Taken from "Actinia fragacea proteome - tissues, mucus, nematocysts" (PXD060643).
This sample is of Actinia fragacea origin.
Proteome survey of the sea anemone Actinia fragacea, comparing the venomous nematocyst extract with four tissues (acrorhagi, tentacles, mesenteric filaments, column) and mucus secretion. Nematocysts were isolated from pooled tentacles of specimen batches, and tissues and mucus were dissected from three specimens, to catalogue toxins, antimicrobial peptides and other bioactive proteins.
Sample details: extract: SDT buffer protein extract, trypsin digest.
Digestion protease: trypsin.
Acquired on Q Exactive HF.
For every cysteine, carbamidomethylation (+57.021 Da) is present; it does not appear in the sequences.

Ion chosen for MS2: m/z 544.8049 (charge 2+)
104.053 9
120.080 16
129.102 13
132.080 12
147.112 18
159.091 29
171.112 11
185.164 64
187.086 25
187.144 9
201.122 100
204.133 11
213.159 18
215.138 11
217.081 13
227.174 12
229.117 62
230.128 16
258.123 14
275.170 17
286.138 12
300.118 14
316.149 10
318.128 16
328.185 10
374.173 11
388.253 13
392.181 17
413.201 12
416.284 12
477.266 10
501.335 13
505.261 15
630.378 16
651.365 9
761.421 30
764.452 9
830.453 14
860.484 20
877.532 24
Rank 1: DLVMEILAGK, confident
Mods: none | Chemical formula: C48H85N11O15S | Calculated mass: 1087.5947 Da | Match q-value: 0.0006 | Precursor neutral mass: 1087.595 Da | Order not shown by the fragments: D1-L2
Peak annotations:
M immonium 104.053
y(1)-H2O 129.102
y(1) 147.112
int. LV-CO 185.164
a(2) 201.122
y(2) 204.133
int. LV 213.159
int. IL 227.174
b(2) 229.117
y(3) 275.170
b(3) 328.185
int. MEI 374.173
y(4) 388.253
y(5) 501.335
y(6) 630.378
y(7) 761.421
y(8) 860.484